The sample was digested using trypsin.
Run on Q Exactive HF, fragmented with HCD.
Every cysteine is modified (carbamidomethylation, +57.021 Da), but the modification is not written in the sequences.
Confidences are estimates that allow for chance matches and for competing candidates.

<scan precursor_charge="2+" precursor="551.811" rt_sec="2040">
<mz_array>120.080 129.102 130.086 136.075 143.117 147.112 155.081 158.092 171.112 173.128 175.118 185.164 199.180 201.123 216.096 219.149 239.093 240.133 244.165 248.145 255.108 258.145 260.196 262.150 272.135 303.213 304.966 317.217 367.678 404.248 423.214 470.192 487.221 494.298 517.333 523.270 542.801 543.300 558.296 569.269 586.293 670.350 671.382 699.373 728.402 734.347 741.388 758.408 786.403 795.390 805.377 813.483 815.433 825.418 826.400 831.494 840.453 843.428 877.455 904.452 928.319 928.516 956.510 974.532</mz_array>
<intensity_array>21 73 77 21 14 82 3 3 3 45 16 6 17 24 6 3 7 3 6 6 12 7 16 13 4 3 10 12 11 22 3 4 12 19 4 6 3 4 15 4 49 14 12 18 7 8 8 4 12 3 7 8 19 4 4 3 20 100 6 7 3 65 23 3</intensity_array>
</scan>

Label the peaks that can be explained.
129.102  y1-H2O
130.086  y1-NH3
143.117  int(GI-CO)
147.112  y1
171.112  int(GI)
173.128  int(LS-CO)
201.123  int(LS)
216.096  int(TN)
240.133  int(LSG-H2O)
255.108  b2-NH3
258.145  int(LSG)
260.196  y2
272.135  b2
317.217  y3
404.248  y4
470.192  b4-NH3
487.221  b4
494.298  y9++
517.333  y5
542.801  parent-H2O++
543.300  parent-NH3++
558.296  a5
569.269  b5-NH3
586.293  b5
671.382  a6
699.373  b6
758.408  a7
786.403  b7
813.483  y8-H2O
815.433  a8
825.418  b8-H2O
826.400  b8-NH3
831.494  y8
843.428  b8
928.516  a9
956.510  b9

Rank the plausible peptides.
1. DRTNVLSGIK (almost certain)